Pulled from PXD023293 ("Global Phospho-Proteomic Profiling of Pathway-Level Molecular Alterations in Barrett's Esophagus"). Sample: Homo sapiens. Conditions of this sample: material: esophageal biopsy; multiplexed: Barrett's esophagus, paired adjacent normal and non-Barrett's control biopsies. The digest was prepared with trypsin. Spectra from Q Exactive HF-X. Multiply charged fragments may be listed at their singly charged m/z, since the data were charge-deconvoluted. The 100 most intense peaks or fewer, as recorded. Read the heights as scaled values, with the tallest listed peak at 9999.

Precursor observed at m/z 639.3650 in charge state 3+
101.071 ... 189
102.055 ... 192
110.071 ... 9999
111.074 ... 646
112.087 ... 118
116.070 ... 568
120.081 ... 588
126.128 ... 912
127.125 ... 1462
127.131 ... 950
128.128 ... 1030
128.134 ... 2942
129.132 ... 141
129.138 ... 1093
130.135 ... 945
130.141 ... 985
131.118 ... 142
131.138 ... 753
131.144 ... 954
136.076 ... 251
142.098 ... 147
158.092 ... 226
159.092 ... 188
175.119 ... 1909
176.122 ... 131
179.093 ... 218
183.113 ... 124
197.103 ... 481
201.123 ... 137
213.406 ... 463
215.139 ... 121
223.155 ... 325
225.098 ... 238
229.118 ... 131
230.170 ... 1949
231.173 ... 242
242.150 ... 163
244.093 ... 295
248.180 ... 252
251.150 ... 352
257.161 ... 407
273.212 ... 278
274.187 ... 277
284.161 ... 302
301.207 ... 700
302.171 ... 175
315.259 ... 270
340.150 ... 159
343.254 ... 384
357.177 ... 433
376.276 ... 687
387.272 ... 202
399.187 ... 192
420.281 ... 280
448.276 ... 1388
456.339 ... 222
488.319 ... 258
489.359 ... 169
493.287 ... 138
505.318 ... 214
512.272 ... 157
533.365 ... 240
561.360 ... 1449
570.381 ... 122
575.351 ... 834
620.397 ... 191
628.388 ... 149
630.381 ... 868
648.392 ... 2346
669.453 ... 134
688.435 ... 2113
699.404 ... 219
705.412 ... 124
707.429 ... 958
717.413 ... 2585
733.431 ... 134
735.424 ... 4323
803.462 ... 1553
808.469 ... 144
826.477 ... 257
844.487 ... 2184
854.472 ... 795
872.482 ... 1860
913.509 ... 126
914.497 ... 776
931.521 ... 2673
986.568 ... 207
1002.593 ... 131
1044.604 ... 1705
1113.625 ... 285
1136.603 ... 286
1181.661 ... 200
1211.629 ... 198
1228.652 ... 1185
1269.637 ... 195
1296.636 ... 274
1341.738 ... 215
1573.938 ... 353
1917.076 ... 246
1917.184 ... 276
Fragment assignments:
imm. H	110.071
b5	735.424
reporter ion	128.134
y8	931.521
b5-H2O	717.413
b4	648.392
a6	844.487
y6	688.435
whole tag	230.170
y1	175.119
b6	872.482
y9	1044.604
y7	803.462
reporter ion	127.125
b3	561.360
b2	448.276
b9	1228.652
reporter ion	129.138
reporter ion	128.128
reporter ion	130.141
a5	707.429
reporter ion	131.144
reporter ion	127.131
reporter ion	130.135
reporter ion	126.128
b4-H2O	630.381
y5	575.351
b6-H2O	854.472
y8-NH3	914.497
reporter ion	131.138
b1	301.207
imm. H iso1	111.074
imm. F	120.081
int SH-CO	197.103
int LQD	357.177
y2-NH3	257.161
int HL	251.150
int HL-CO	223.155
int LST-H2O	284.161
int QD	244.093
b8	1113.625
a2	420.281
a1	273.212
y2	274.187
y4	488.319
whole tag iso1	231.173
a3	533.365
int SH	225.098
y1-NH3	158.092
b10	1341.738
y3	387.272
y10	1181.661
b9-NH3	1211.629
a4	620.397
imm. Q	101.071
int LST	302.171
int LQ	242.150
reporter ion	129.132
b7(2+)	493.287
int LS	201.123
int DL	229.118
y1 iso1	176.122
y8-H2O	913.509
int LS-H2O	183.113
int TI	215.139
imm. R-NH3	112.087
Rank 1: [TMT6plex]-AFLSSHLQDLSTIVR (almost certain)
Modified residues: a TMT 6/10/11-plex tag on the N-terminus; Calculated mass: 1915.0730 Da; Mass error: +0.1 ppm; Matched intensity: 89%; Bond coverage: 14 of 14